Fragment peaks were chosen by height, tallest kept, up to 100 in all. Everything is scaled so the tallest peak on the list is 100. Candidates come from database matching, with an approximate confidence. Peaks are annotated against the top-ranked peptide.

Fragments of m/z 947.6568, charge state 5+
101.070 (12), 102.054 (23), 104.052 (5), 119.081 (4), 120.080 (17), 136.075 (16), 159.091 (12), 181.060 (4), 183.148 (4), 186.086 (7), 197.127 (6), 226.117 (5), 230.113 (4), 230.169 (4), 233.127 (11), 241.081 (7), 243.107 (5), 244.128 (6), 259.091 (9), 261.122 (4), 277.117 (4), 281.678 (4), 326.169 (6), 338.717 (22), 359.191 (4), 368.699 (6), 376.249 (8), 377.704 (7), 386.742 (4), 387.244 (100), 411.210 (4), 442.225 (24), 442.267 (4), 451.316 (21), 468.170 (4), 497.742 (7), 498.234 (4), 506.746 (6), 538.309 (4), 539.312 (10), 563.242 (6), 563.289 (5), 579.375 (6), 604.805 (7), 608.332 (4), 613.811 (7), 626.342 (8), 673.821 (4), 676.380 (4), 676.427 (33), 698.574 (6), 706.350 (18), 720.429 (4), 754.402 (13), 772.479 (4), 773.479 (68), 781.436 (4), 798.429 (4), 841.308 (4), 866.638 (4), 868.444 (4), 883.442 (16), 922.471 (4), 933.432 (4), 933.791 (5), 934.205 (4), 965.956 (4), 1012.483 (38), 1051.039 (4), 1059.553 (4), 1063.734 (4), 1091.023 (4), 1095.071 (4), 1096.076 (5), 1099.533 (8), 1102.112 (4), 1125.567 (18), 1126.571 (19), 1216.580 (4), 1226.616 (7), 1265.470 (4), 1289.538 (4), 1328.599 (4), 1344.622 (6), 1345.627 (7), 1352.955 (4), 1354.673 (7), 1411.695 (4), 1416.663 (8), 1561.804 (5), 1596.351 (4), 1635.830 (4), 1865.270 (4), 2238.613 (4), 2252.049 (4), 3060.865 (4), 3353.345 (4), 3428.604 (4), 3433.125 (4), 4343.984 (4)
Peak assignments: y4^2 at 387.244, y4 at 773.479, b6 at 1012.483, y3 at 676.427, immonium E at 102.054, y3^2 at 338.717, y1 at 451.316, b7 13C at 1126.571, b7 at 1125.567, immonium F at 120.080, immonium Y at 136.075, b5 at 883.442, b4 at 754.402, immonium Q at 101.070, b2 at 539.312, internal EE at 259.091, b1 at 376.249, b3 at 626.342, b9 at 1354.673, internal EE-H2O at 241.081, internal QG at 186.086, b8 at 1226.616, y2 at 579.375, internal QP at 226.117, internal QN at 243.107, y2-NH3^2 at 281.678, internal FE at 277.117, b10 at 1411.695, internal TQ at 230.113, b3-H2O at 608.332
Call: (tmtpro)-AYSQEEITQGFEETGDTLYAPY(ph)STHFQLQNQPPQK(tmtpro)
Conf.: possible, 50%
Lower-ranked matches: (tmtpro)-AYSQEEITQGFEETGDTLY(ph)APYSTHFQLQNQPPQK(tmtpro) (possible, 40%)
Protein match: Retinoic acid-induced protein 3 (GPRC5A, Q8NFJ5)
Neutral mass: 4733.248 Da

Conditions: The sample derives from Homo sapiens. Proteins were digested with trypsin. Which instrument and fragmentation? Orbitrap Exploris 480 and HCD.